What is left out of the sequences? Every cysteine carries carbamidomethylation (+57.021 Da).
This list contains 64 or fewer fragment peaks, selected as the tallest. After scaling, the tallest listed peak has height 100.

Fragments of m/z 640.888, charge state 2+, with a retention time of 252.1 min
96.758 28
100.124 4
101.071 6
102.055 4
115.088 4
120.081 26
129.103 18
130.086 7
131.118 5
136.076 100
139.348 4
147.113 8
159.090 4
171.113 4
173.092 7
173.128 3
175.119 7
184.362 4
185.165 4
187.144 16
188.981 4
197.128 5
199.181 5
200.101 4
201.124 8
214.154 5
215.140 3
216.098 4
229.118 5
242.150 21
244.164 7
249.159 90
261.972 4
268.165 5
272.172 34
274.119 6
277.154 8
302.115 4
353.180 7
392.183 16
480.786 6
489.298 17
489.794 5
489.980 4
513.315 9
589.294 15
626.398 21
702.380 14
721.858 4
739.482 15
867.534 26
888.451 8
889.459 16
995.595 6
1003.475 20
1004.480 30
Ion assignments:
272.172,y2
867.534,y7
626.398,y5
739.482,y6
513.315,y4
175.119,y1
173.092,b2
995.595,y8
101.071,imm. Q
268.165,b3-H2O
489.794,y8-NH3^2+
Suggested sequence: ATIQQLLQIPR
Posterior probability: 99%
Modified residues: none
Monoisotopic mass: 1279.7612 Da
Intensity explained: 19%
Cleavages seen: 8 of 10
Observed mass: 1279.761 Da
Residues the ladder does not order: A1-T2, Q8-I9
Apparently also in the isolation window: YIDWIGREDL, 2+, precursor 640.32. Ions: b2 277.154, b3 392.183, y5 589.294, y6 702.380, y7 888.451

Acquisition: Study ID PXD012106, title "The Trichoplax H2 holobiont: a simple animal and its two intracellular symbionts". The sample was obtained from Trichoplax sp. H2. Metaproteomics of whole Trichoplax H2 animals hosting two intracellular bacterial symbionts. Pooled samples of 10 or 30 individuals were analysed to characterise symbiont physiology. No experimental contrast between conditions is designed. Recorded for this sample: material: whole animals. Proteins were subjected to digestion with trypsin. Fragment spectra were generated by HCD and measured on Q Exactive.